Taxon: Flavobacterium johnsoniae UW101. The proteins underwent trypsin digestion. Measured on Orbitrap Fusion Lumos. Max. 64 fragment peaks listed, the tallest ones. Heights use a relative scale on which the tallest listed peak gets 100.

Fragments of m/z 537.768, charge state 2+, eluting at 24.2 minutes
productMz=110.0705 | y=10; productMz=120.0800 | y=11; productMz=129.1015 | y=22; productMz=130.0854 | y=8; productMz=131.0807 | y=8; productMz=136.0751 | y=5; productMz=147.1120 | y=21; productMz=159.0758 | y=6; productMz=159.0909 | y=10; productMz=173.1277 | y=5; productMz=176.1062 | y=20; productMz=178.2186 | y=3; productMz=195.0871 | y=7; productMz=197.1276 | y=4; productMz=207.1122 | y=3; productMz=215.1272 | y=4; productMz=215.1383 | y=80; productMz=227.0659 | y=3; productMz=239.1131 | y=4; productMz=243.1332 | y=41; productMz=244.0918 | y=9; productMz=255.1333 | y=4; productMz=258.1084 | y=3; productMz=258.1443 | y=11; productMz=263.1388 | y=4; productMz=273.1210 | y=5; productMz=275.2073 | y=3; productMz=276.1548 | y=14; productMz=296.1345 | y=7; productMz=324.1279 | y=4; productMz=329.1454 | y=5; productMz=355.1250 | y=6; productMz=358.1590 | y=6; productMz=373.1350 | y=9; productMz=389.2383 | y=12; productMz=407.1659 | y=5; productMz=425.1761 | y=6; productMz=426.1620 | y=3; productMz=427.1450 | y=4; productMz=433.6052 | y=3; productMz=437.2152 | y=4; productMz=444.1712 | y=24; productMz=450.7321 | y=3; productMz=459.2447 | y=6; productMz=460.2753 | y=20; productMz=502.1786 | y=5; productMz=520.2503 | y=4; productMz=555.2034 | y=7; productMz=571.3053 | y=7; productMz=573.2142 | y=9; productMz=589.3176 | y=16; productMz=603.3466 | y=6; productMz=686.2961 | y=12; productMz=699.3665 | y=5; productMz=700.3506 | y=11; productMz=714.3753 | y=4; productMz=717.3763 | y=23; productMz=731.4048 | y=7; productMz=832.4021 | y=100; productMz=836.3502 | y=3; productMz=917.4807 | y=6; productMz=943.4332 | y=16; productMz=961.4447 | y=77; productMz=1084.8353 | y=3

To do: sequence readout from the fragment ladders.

Given a precursor m/z of 537.768 and a charge of 2+, the neutral mass equals 1073.521 Da.

y series from the C-terminal end, starting value H2O + H+ (19.018):
y1 147.1120: +128.0942 = K
y2 276.1548: +129.0428 = E
y3 389.2383: +113.0835 = L/I
y4 460.2753: +71.0370 = A
y5 589.3176: +129.0423 = E
y6 717.3763: +128.0587 = Q
y7 832.4021: +115.0258 = D
y8 961.4447: +129.0426 = E
MH+ minus the last y ion: 113.08 = L/I

b series (read from the N-terminus; start 1.007, a proton):
b2 243.1332: +242.1259 = a mass that would fit E + L/I, or K + N
b3 358.1590: +115.0258 = D
b ion 686.2961: +328.1371 = an open gap
Between the last b ion and the whole peptide (MH+ - H2O): 370.22 = an open gap

Matched peptide: IEDQEALEK. Calculated mass: 1073.524 Da. Telling L from I takes more than these masses.

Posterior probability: 0.99
Ions assigned:
147.1120 y1
276.1548 y2
389.2383 y3
460.2753 y4
589.3176 y5
717.3763 y6
832.4021 y7
961.4447 y8
243.1332 b2
358.1590 b3
686.2961 b6
129.1015 y1-H2O
130.0854 y1-NH3
258.1443 y2-H2O
571.3053 y5-H2O
699.3665 y6-H2O
700.3506 y6-NH3
943.4332 y8-H2O
215.1383 a2
244.0918 int. DQ
258.1084 int. QE
329.1454 int. QEA
355.1250 int. EDQ-H2O
373.1350 int. EDQ
444.1712 int. DQEA
502.1786 int. EDQE